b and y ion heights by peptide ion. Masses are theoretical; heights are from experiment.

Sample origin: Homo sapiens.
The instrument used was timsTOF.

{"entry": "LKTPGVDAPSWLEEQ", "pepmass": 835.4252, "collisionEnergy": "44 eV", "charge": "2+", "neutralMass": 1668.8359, "peaks": {"1394.73": [80.0, "b13"],"1327.62": [63.5, "y12"],"1265.69": [25.9, "b12"],"1152.60": [29.4, "b11"],"966.53": [10.6, "b10"],"959.45": [54.1, "y8"],"888.41": [57.7, "y7"],"791.36": [32.9, "y6"],"782.44": [63.5, "b8"],"711.40": [87.1, "b7"],"704.33": [29.4, "y5"],"596.38": [55.3, "b6"],"518.25": [100.0, "y4"],"343.23": [82.4, "b3"],"276.12": [64.7, "y2"]}}

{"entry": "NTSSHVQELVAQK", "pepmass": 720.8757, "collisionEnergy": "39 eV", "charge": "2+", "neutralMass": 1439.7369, "peaks": {"1166.58": [77.4, "b11"],"1138.62": [73.1, "y10"],"1095.54": [73.1, "b10"],"1051.59": [11.8, "y9"],"996.47": [100.0, "b9"],"914.53": [41.9, "y8"],"883.39": [51.6, "b8"],"815.46": [68.8, "y7"],"754.35": [47.3, "b7"],"687.40": [37.6, "y6"],"626.29": [87.1, "b6"],"558.36": [74.2, "y5"],"527.22": [61.3, "b5"],"445.28": [89.3, "y4"],"346.21": [66.7, "y3"]}}

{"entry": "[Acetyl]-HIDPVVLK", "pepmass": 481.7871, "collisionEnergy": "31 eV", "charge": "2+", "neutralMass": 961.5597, "peaks": {"816.46": [25.6, "b7"],"703.38": [57.6, "b6"],"604.31": [100.0, "b5"],"505.24": [60.8, "b4"],"458.33": [43.6, "y4"],"359.27": [40.0, "y3"],"260.20": [33.2, "y2"]}}

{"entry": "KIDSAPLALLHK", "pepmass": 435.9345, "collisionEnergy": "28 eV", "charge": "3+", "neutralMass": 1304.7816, "peaks": {"796.46": [8.0, "b8"],"791.51": [17.2, "y7"],"725.42": [17.6, "b7"],"694.46": [36.0, "y6"],"612.34": [15.3, "b6"],"581.38": [50.2, "y5"],"515.28": [100.0, "b5"],"510.34": [17.6, "y4"],"444.25": [31.4, "b4"],"397.26": [46.0, "y3"],"396.26": [31.0, "y7 2+"],"357.21": [19.9, "b3"],"284.17": [24.5, "y2"]}}

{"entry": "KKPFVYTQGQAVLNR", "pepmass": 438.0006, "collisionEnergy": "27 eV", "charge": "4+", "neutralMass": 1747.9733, "peaks": {"763.45": [51.4, "b6"],"700.41": [47.7, "y6"],"572.35": [64.2, "y5"],"501.32": [67.9, "b4"],"501.31": [67.0, "y4"],"402.25": [100.0, "y3"]}}

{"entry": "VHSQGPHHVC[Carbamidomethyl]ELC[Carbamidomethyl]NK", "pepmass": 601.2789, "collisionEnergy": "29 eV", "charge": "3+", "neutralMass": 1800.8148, "peaks": {"1196.53": [12.7, "y9"],"1059.47": [5.9, "y8"],"979.49": [16.7, "b9"],"922.41": [22.9, "y7"],"880.42": [19.2, "b8"],"851.88": [19.2, "y14 2+"],"828.36": [15.6, "b14 2+"],"823.34": [5.2, "y6"],"783.35": [49.5, "y13 2+"],"771.34": [21.5, "b13 2+"],"743.36": [11.3, "b7"],"739.84": [44.6, "y12 2+"],"691.33": [7.0, "b12 2+"],"675.81": [26.5, "y11 2+"],"663.31": [16.7, "y5"],"647.29": [17.2, "y10 2+"],"634.78": [14.5, "b11 2+"],"606.30": [14.7, "b6"],"598.77": [23.5, "y9 2+"],"534.27": [8.6, "y4"],"530.24": [100.0, "y8 2+"],"509.25": [11.1, "b5"],"490.25": [21.0, "b9 2+"],"440.71": [19.7, "b8 2+"],"421.19": [19.9, "y3"],"372.18": [18.6, "b7 2+"],"324.17": [13.8, "b3"],"237.13": [42.1, "b2"]}}

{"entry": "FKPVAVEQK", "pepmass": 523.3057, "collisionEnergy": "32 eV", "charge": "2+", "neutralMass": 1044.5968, "peaks": {"771.44": [68.9, "b7"],"770.44": [83.2, "y7"],"673.39": [72.3, "y6"],"574.32": [100.0, "y5"],"543.33": [28.6, "b5"],"503.28": [58.0, "y4"],"404.21": [68.9, "y3"],"373.22": [41.2, "b3"],"276.17": [64.7, "b2"]}}

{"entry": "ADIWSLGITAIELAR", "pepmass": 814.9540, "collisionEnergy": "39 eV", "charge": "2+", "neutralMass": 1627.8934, "peaks": {"1329.75": [49.2, "y12"],"1143.67": [16.1, "y11"],"1056.64": [26.1, "y10"],"943.56": [31.5, "y9"],"886.54": [43.1, "y8"],"856.46": [40.0, "b8"],"773.45": [70.8, "y7"],"743.37": [48.5, "b7"],"686.35": [46.1, "b6"],"672.40": [43.1, "y6"],"601.37": [39.2, "y5"],"573.27": [66.9, "b5"],"488.28": [100.0, "y4"],"486.23": [37.7, "b4"],"300.16": [59.2, "b3"]}}

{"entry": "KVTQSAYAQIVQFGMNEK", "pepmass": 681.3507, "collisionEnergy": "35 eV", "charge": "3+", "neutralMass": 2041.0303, "peaks": {"1090.59": [40.8, "b10"],"1065.54": [59.2, "y9"],"977.51": [56.2, "b9"],"952.46": [32.3, "y8"],"853.39": [47.7, "y7"],"849.45": [100.0, "b8"],"778.41": [81.5, "b7"],"761.41": [16.1, "b14 2+"],"725.33": [36.2, "y6"],"615.35": [23.8, "b6"],"578.26": [35.4, "y5"],"457.28": [52.3, "b4"],"425.23": [43.8, "b8 2+"]}}

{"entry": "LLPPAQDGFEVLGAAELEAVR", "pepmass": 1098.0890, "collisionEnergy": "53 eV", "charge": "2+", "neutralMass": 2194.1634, "peaks": {"1337.71": [61.9, "b13"],"1127.64": [81.0, "y11"],"1068.54": [86.9, "b10"],"1028.57": [61.9, "y10"],"915.49": [65.5, "y9"],"787.43": [79.8, "y7"],"735.40": [31.0, "b7"],"620.38": [100.0, "b6"],"587.35": [76.2, "y5"],"474.27": [66.7, "y4"]}}

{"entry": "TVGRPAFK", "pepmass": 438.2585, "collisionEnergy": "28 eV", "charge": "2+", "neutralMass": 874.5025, "peaks": {"774.46": [24.0, "y7"],"729.40": [23.6, "b7"],"675.39": [100.0, "y6"],"618.37": [29.8, "y5"],"582.34": [43.1, "b6"],"462.27": [40.0, "y4"],"414.25": [56.0, "b4"],"294.18": [44.9, "y2"],"258.14": [36.9, "b3"],"201.12": [29.3, "b2"]}}

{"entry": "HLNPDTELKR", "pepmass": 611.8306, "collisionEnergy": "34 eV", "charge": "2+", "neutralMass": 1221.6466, "peaks": {"1085.59": [100.0, "y9"],"972.51": [48.3, "y8"],"858.47": [69.7, "y7"],"761.42": [31.5, "y6"],"646.39": [43.8, "y5"],"545.34": [84.3, "y4"],"416.30": [51.7, "y3"],"365.19": [65.2, "b3"],"251.15": [55.1, "b2"]}}